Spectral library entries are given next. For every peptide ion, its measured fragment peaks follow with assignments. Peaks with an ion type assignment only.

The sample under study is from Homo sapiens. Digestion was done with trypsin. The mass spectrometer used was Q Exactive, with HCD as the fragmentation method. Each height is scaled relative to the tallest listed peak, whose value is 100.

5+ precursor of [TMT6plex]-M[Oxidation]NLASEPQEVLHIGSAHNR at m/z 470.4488
175.119 21.95 (y1)
230.170 54.74 (tag ion)
289.161 8.47 (y2)
355.162 17.16 (int(EPQ))
357.177 7.90 (int(QEV))
426.220 12.34 (y3)
427.250 82.86 (b2-CH4SO)
446.231 25.39 (y8²⁺)
454.229 14.15 (int(PQEV))
540.335 43.46 (b3-CH4SO)
584.286 10.57 (y5)
611.371 13.06 (b4-CH4SO)
624.283 11.51 (y6-NH3)
641.311 100.00 (y6)
672.347 9.34 (y12-NH3²⁺)
698.403 9.25 (b5-CH4SO)
729.385 8.40 (y13²⁺)
754.396 53.12 (y7)
827.443 11.55 (b6-CH4SO)
1004.537 11.12 (y9)
ID confidence: fairly confident

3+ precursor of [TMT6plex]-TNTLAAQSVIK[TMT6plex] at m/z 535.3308
200.103 5.70 (int(AQ))
230.170 41.11 (tag ion)
331.218 5.29 (b1)
376.276 81.64 (y1)
393.262 4.16 (y5-H2O²⁺)
445.260 12.67 (b2)
489.360 100.00 (y2)
518.313 10.96 (a3)
528.299 8.79 (b3-H2O)
546.309 80.08 (b3)
588.428 18.90 (y3)
631.396 11.58 (a4)
641.380 4.29 (b4-H2O)
659.393 53.03 (b4)
675.461 29.54 (y4)
702.437 5.59 (a5)
730.430 66.94 (b5)
773.473 4.04 (a6)
786.493 4.52 (y5-NH3)
801.467 25.37 (b6)
929.524 4.07 (b7)
998.548 8.85 (b8-H2O)
ID confidence: confident

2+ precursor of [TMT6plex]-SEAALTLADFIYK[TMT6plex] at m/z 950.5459
120.081 16.64 (imm(F))
136.076 12.57 (imm(Y))
215.139 6.39 (int(LT))
230.170 100.00 (tag ion)
317.203 24.89 (b1)
376.276 85.36 (y1)
418.248 20.22 (a2)
446.245 61.38 (b2)
489.287 6.50 (a3)
517.282 60.32 (b3)
539.339 76.72 (y2)
560.324 19.49 (a4)
588.319 87.85 (b4)
652.428 19.00 (y3)
673.409 10.76 (a5)
701.407 55.89 (b5)
784.443 19.77 (b6-H2O)
799.494 38.65 (y4)
802.451 53.66 (b6)
897.521 20.99 (b7-H2O)
914.518 15.18 (y5)
915.530 22.66 (b7)
985.553 24.19 (y6)
1098.641 15.07 (y7)
1101.601 58.57 (b9)
1199.691 19.93 (y8)
1248.668 12.12 (b10)
1312.782 5.19 (y9)
1383.809 6.71 (y10)
ID confidence: confident